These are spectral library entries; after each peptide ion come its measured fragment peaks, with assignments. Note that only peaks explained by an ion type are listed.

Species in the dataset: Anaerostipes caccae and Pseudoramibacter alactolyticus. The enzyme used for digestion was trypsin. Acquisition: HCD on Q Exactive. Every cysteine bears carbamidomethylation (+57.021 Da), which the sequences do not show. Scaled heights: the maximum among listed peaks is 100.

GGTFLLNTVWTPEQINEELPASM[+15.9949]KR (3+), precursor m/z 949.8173
```text
198.09=35 (b3-H2O)
216.10=53 (b3)
311.17=45 (LNT-H2O internal)
315.17=19 (NTV internal)
329.18=30 (LNT internal)
335.17=22 (a4)
345.16=41 (b4-H2O)
355.16=62 (PEQ internal)
362.21=17 (TFL internal)
363.17=50 (b4)
448.26=41 (a5)
458.24=63 (b5-H2O)
476.25=43 (b5)
571.32=39 (b6-H2O)
687.36=18 (y6-H2O)
705.37=100 (y6)
711.33=25 (PEQINE internal)
829.41=32 (y14²⁺)
879.94=34 (y15²⁺)
947.51=32 (y8)
964.47=20 (y16-NH3²⁺)
972.98=59 (y16²⁺)
1076.54=27 (y9)
1186.61=30 (y20²⁺)
1190.59=45 (y10)
1287.65=32 (b12)
1303.67=22 (y11)
1657.80=80 (y14)
1944.92=25 (y16)
```
Confidence: 0.98

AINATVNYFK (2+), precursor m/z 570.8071
```text
84.08=17 (immonium K-NH3)
86.10=100 (immonium L/I)
87.06=11 (immonium N)
120.08=12 (immonium F)
129.10=21 (y1-H2O)
130.09=6 (y1-NH3)
136.08=11 (immonium Y)
147.11=14 (y1)
157.13=96 (a2)
158.09=10 (NA-CO internal)
173.13=3 (TV-CO internal)
183.11=3 (TV-H2O internal)
185.13=31 (b2)
186.09=8 (NA internal)
200.14=3 (IN-CO internal)
201.12=3 (TV internal)
214.12=3 (VN internal)
228.13=4 (IN internal)
250.12=4 (NY-CO internal)
278.11=5 (NY internal)
294.18=10 (y2)
299.17=10 (b3)
315.17=4 (TVN internal)
386.21=3 (y6²⁺)
457.24=6 (y3)
554.26=5 (y4-NH3)
670.35=13 (y5)
771.40=18 (y6)
938.47=3 (y8-H2O)
939.45=9 (y8-NH3)
956.48=31 (y8)
```
Confidence: 0.99

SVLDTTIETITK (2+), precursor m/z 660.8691
```text
102.06=4 (immonium E)
129.10=21 (y1-H2O)
130.09=5 (y1-NH3)
147.11=11 (y1)
159.11=100 (a2)
185.16=5 (VL-CO internal)
187.11=55 (b2)
187.14=9 (TI-CO internal)
197.13=4 (TI-H2O internal)
201.12=11 (LD-CO internal)
213.16=4 (VL internal)
215.14=9 (TI internal)
217.08=3 (DT internal)
229.12=12 (LD internal)
243.13=3 (IE internal)
248.16=11 (y2)
300.19=4 (b3)
312.15=3 (LDT-H2O internal)
330.16=4 (LDT internal)
344.18=2 (TIE internal)
361.24=4 (y3)
445.23=3 (TTIE internal)
462.29=11 (y4)
502.26=3 (y9-H2O²⁺)
591.34=15 (y5)
704.42=12 (y6)
805.47=14 (y7)
906.52=20 (y8)
1021.54=30 (y9)
1116.61=4 (y10-H2O)
1134.63=24 (y10)
```
Confidence: 0.99